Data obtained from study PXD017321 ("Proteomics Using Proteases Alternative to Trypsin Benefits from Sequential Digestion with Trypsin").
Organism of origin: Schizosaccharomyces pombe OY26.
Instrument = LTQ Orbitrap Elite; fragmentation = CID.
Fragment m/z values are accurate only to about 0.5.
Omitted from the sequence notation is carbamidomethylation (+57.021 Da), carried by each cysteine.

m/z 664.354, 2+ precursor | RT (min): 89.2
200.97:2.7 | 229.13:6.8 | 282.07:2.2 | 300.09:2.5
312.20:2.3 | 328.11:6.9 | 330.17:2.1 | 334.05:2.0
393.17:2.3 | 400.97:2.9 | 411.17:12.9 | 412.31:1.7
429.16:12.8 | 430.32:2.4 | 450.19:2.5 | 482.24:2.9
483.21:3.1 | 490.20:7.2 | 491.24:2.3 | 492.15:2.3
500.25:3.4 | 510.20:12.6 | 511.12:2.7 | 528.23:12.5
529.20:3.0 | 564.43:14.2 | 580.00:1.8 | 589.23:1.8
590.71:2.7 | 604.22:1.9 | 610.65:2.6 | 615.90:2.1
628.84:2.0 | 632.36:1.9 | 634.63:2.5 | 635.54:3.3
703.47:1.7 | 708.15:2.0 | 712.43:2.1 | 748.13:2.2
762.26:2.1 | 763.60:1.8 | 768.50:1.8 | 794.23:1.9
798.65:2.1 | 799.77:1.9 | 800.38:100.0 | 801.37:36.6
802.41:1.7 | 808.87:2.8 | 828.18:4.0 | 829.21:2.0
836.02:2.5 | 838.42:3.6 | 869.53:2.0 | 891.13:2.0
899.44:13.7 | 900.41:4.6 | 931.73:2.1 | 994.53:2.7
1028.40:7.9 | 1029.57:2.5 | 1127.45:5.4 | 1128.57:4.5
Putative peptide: TVVEVPNVRWE, probability 99%
PTMs: none
Bond coverage: 7 of 10
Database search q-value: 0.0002
Organism: Schizosaccharomyces pombe
Precursor neutral mass: 1326.693 Da
Fragment annotation:
800.38 y6
801.37 y6 isotope
564.43 y9^2
899.44 y7
411.17 b4-18
429.16 b4
510.20 b5-18
528.23 b5
1028.40 y8
490.20 y3
1127.45 y9
900.41 y7 isotope
1128.57 y9 isotope
838.42 b8
500.25 a5
529.20 b5 isotope
994.53 b9
511.12 b5-18 isotope
200.97 b2
300.09 b3
450.19 y7^2
1029.57 y8 isotope
430.32 b4 isotope
491.24 y3 isotope
282.07 b3-18
589.23 y4
412.31 b4-18 isotope